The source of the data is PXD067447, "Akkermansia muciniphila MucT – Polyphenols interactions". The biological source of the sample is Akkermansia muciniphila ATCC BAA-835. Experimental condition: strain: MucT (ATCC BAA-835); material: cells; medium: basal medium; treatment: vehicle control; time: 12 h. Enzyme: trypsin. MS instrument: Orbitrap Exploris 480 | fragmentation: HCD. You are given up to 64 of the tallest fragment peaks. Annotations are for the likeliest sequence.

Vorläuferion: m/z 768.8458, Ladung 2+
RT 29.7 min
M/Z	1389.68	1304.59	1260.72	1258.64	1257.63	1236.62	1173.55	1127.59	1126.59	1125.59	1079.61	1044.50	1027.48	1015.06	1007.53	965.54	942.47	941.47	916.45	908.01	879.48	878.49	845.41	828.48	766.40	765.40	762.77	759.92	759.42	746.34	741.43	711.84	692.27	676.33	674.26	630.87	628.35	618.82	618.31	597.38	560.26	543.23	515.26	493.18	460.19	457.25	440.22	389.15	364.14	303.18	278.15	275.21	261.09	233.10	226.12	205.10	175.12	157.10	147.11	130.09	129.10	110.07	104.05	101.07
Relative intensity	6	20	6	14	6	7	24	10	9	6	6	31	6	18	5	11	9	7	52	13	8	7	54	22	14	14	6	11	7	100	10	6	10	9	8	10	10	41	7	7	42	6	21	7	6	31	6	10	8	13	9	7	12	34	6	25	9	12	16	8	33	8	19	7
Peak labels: 175.12 = y1 +R; 457.25 = y4 +PAN; 560.26 = y5 +C; 746.34 = y6 +W; 845.41 = y7 +V; 916.45 = y8 +A; 1044.50 = y9 +Q; 1173.55 = y10 +E; 1304.59 = y11 +M; 233.10 = b2 +TM; 364.14 = b3 +M; 493.18 = b4 +E; 692.27 = b6 +QA; 440.22 = y4-NH3; 1027.48 = y9-NH3; 674.26 = b6-H2O; 205.10 = a2; 261.09 = internal ME; 389.15 = internal MEQ; 460.19 = internal MEQA; 101.07 = immonium Q; 104.05 = immonium M
Plausible peptides:
- TMMEQAVWCPANR: confident
Elemental formula: C64H101N19O19S3; Precursor error: +5.7 ppm; Cleavages seen: 9 of 12